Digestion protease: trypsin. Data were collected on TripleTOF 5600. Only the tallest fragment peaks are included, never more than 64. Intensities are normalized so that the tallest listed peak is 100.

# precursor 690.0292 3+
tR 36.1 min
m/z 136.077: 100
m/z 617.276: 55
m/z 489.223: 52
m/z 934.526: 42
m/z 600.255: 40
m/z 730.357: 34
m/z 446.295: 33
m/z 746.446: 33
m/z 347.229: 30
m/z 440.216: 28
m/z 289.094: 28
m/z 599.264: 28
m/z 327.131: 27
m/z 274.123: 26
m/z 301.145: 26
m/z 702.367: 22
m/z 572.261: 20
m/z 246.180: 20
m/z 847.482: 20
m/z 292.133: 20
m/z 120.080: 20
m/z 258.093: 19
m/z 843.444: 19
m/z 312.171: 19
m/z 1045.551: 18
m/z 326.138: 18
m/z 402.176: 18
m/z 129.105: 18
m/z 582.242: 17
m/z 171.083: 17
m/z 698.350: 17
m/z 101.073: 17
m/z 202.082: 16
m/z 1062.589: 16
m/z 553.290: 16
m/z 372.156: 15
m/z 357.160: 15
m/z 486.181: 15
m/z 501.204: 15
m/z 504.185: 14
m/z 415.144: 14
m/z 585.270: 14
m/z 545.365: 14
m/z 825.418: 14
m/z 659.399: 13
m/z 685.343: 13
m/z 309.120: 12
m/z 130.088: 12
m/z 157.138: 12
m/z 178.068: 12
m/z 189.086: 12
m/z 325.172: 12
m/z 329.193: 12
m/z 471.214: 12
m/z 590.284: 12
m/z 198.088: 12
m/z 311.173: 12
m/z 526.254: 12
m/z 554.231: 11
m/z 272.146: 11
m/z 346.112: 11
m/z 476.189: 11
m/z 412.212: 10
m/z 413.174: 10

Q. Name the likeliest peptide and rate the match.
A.
* IC[Carbamidomethyl]QGSALLYQSTSNVVTVK (confident)

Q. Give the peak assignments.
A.
imm. Y: 136.077
b6: 617.276
y9: 934.526
b6-NH3: 600.255
b7: 730.357
y4: 446.295
y7: 746.446
y3: 347.229
internal C[Carbamidomethyl]Q: 289.094
b6-H2O: 599.264
b2: 274.123
a7: 702.367
y2: 246.180
y8: 847.482
b8: 843.444
y10-NH3: 1045.551
b3: 402.176
imm. Q: 101.073
internal SN: 202.082
y10: 1062.589
y5: 545.365
b8-H2O: 825.418
y6: 659.399
y1-NH3: 130.088
internal ST: 189.086

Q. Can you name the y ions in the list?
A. y2, y3, y4, y5, y6, y7, y8, y9 and y10.